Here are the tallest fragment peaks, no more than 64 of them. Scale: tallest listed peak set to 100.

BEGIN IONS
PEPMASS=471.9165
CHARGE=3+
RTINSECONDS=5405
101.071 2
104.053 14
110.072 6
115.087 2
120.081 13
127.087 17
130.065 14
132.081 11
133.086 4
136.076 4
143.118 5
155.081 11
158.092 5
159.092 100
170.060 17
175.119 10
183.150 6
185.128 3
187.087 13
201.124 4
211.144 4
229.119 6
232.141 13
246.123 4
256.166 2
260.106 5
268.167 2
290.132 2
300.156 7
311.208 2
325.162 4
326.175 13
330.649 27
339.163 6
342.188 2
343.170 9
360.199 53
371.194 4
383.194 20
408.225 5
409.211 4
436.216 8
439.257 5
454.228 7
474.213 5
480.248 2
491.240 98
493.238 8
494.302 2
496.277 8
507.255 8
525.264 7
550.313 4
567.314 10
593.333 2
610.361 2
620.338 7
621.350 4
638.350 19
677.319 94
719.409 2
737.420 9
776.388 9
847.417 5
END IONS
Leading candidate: GPLDLAAVWMQGR
Certainty: 0.99
Mods: none
Molecular formula: C63H100N18O17S
Precursor error: +3.0 ppm
Explained intensity: 78%
Species: Homo sapiens
Measured neutral mass: 1412.728 Da
Fragment ions: 101.071 immonium Q | 104.053 immonium M | 127.087 a2 | 155.081 b2 | 158.092 y1-NH3 | 159.092 immonium W | 175.119 y1 | 183.150 int(PL-CO) | 185.128 int(LA) | 201.124 int(LD-CO) | 211.144 int(PL) | 229.119 int(LD) | 232.141 y2 | 246.123 y4²⁺ | 256.166 int(LAA) | 260.106 int(MQ) | 268.167 b3 | 300.156 int(DLA) | 330.649 y5-NH3²⁺ | 339.163 y5²⁺ | 342.188 y3-H2O | 343.170 y3-NH3 | 360.199 y3 | 371.194 int(DLAA) | 383.194 b4 | 439.257 int(PLDL) | 474.213 y4-NH3 | 491.240 y4 | 496.277 b5 | 567.314 b6 | 610.361 a7 | 620.338 b7-H2O | 638.350 b7 | 677.319 y5 | 719.409 b8-H2O | 737.420 b8 | 776.388 y6 | 847.417 y7

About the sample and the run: The sample was sourced from Homo sapiens. Recorded for this sample: extract: whole proteome; method: triplex SILAC (light/medium/heavy), basic reversed-phase fractionation, Q Exactive; silac mix: light DMSO, medium lenalidomide 1 uM, heavy lenalidomide 10 uM; fraction: 06. Proteins were proteolysed with trypsin. Fragmentation = HCD.